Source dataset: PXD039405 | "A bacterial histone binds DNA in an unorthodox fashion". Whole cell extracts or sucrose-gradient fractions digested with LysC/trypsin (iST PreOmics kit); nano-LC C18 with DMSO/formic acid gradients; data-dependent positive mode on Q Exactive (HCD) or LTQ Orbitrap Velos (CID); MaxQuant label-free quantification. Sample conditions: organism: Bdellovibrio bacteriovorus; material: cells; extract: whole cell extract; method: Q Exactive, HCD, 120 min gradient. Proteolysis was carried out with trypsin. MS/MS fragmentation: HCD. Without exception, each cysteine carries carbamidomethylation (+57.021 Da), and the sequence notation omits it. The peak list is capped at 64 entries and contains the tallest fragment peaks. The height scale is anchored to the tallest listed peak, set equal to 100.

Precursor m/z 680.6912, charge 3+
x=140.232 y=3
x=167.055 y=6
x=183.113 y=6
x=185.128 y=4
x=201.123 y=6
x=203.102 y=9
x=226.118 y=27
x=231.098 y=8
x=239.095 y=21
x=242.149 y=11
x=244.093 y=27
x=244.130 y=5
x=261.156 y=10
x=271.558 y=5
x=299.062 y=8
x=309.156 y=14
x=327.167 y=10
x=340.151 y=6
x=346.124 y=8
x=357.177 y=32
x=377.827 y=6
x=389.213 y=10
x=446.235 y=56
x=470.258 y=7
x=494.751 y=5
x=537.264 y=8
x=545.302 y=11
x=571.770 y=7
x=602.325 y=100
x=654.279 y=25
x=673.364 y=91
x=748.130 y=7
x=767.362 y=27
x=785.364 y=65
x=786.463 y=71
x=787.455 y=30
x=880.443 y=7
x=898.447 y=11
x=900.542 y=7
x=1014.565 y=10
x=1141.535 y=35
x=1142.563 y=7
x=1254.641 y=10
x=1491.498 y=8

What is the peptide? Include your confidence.
TEDPQTIIQDILAGVGGANK [99%]

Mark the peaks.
{"185.128": "int(LA)", "203.102": "a2", "226.118": "int(PQ)", "231.098": "b2", "242.149": "int(IQ)", "244.093": "int(QD)", "244.130": "y2-NH3", "261.156": "y2", "309.156": "int(PQT-H2O)", "327.167": "int(PQT)", "346.124": "b3", "357.177": "int(IQD)", "389.213": "y4", "446.235": "y5", "470.258": "int(IIQD)", "545.302": "y6", "602.325": "y7", "654.279": "b6-H2O", "673.364": "y8", "767.362": "b7-H2O", "785.364": "b7", "880.443": "b8-H2O", "898.447": "b8", "1014.565": "y11", "1141.535": "b10", "1254.641": "b11"}

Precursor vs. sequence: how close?
The error is -0.8 ppm relative to the theoretical m/z of 680.6918.

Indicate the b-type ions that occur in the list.
b2, b3, b7, b8, b10 and b11.

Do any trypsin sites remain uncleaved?
No.